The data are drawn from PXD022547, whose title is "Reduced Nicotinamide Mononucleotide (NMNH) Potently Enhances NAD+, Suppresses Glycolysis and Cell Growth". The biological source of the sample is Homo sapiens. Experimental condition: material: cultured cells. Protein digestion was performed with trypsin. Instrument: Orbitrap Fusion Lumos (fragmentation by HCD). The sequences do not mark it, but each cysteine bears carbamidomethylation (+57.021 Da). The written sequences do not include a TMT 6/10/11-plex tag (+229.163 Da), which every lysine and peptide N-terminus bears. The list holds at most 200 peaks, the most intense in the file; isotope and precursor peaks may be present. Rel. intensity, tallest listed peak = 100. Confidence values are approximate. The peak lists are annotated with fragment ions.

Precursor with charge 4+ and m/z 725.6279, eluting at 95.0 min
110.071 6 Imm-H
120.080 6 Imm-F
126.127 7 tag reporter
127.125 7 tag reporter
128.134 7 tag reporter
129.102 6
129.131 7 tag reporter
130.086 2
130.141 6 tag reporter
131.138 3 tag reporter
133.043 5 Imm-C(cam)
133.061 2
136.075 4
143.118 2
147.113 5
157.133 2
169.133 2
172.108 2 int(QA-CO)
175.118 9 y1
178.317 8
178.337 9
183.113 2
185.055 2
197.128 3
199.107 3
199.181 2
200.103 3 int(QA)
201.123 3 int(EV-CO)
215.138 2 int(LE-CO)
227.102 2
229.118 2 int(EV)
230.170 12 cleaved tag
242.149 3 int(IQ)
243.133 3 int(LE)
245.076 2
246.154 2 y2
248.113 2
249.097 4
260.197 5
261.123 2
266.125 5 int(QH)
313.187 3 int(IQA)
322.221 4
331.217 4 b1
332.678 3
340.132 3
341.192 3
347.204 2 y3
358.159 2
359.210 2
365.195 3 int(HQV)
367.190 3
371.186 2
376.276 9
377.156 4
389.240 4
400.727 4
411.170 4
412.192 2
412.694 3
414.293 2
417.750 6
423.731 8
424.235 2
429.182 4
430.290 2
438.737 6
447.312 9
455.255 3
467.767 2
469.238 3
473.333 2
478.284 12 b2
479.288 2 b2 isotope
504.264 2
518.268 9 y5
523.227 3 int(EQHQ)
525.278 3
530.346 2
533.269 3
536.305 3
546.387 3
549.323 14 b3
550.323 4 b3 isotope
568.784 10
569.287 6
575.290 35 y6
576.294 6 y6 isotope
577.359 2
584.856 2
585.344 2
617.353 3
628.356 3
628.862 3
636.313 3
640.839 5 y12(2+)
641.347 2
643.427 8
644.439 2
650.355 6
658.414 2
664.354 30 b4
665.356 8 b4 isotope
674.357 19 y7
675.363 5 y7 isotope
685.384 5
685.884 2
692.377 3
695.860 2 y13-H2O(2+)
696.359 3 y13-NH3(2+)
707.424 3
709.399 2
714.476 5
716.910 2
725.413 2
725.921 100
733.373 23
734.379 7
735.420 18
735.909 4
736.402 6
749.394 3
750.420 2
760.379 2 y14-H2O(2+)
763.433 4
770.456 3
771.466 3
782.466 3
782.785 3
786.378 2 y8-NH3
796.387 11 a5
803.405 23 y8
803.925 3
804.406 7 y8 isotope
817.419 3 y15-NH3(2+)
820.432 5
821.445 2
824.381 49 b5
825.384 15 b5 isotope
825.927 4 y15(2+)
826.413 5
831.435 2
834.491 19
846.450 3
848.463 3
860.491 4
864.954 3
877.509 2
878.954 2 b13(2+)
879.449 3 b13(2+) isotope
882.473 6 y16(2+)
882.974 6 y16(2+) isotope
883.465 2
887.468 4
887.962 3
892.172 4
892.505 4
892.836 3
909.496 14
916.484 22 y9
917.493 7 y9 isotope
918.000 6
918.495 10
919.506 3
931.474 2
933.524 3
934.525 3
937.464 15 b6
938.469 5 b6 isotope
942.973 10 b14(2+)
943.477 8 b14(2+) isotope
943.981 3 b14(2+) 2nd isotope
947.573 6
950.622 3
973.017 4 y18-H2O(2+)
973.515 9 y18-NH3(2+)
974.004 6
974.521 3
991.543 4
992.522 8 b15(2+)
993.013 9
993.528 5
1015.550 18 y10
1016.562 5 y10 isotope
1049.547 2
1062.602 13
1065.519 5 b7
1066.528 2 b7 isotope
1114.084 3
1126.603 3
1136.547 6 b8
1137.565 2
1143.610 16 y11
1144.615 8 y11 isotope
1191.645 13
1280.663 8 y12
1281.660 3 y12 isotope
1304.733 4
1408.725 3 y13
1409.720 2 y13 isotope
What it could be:
* TFADCIQALLEQHQVLEVGGNTAR | 0.99
Calculated mass: 2898.4861 Da
Matched intensity: 47%
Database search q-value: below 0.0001
From protein: General transcription factor 3C polypeptide 1 (GTF3C1, Q12789)
Protein positions: 1779-1802
Order not fixed by the main ion series: L10-E11, G20-N21